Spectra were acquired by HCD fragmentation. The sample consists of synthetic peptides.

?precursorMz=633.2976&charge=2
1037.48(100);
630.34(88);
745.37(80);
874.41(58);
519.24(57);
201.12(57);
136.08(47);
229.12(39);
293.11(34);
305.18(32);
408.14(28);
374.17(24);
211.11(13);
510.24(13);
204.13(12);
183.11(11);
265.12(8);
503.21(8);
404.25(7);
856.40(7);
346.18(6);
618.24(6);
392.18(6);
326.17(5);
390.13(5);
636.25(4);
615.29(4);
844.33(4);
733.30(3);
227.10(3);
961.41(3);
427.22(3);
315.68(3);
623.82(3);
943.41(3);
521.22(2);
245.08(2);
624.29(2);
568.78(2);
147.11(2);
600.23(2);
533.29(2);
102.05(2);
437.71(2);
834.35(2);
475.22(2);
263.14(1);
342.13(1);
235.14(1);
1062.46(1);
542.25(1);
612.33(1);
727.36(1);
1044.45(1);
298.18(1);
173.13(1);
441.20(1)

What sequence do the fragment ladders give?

Given a precursor m/z of 633.2976 and a charge of 2+, the neutral mass equals 1264.581 Da.

y ladder (C-terminus first), start = water + proton (19.018):
y1 147.11: +128.09 = K
y2 204.13: +57.02 = G
y3 305.18: +101.05 = T
y4 404.25: +99.07 = V
y5 533.29: +129.04 = E
y6 630.34: +97.05 = P
y7 745.37: +115.03 = D
y8 874.41: +129.04 = E
y9 1037.48: +163.07 = Y
Mass difference, last y ion to MH+: 228.11 = a gap (could be D + L/I, or E + V, or M + P, in either order)

Starting from a proton (1.007), the b series reads from the N-terminus:
b2 229.12: +228.11 = a gap (could be D + L/I, or E + V, or M + P, in either order)
b3 392.18: +163.06 = Y
b4 521.22: +129.04 = E
b5 636.25: +115.03 = D
b6 733.30: +97.05 = P
b8 961.41: +228.11 = a gap (could be D + L/I, or E + V, or M + P, in either order)
b9 1062.46: +101.05 = T
Delta mass, final b ion to full peptide (MH+ minus water): 185.12 = a gap (could be G + K, in either order)

The steps fix [gap 228.11]YEDPEVTGK, where a mass stands for residues that they leave open.

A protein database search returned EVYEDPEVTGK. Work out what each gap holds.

EV accounts for the 228.11 gap (calc. 228.111).
Its calculated mass is 1264.582 Da, and the precursor gives 1264.581.

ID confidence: 99%
Fragment assignments: 147.11 (y1), 204.13 (y2), 305.18 (y3), 404.25 (y4), 533.29 (y5), 630.34 (y6), 315.68 (y6^2+), 745.37 (y7), 874.41 (y8), 437.71 (y8^2+), 1037.48 (y9), 519.24 (y9^2+), 568.78 (y10^2+), 229.12 (b2), 392.18 (b3), 521.22 (b4), 636.25 (b5), 733.30 (b6), 961.41 (b8), 1062.46 (b9), 612.33 (y6-18), 727.36 (y7-18), 856.40 (y8-18), 510.24 (y9-18^2+), 211.11 (b2-18), 374.17 (b3-18), 503.21 (b4-18), 618.24 (b5-18), 844.33 (b7-18), 943.41 (b8-18), 1044.45 (b9-18), 102.05 (a1), 201.12 (a2), 624.29 (prec-18^2+), 227.10 (int PE), 235.14 (int VY-28), 245.08 (int ED), 263.14 (int VY), 265.12 (int YE-28), 293.11 (int YE), 326.17 (int PEV), 342.13 (int EDP), 390.13 (int YED-18), 408.14 (int YED), 427.22 (int PEVT), 441.20 (int DPEV), 136.08 (Y immonium)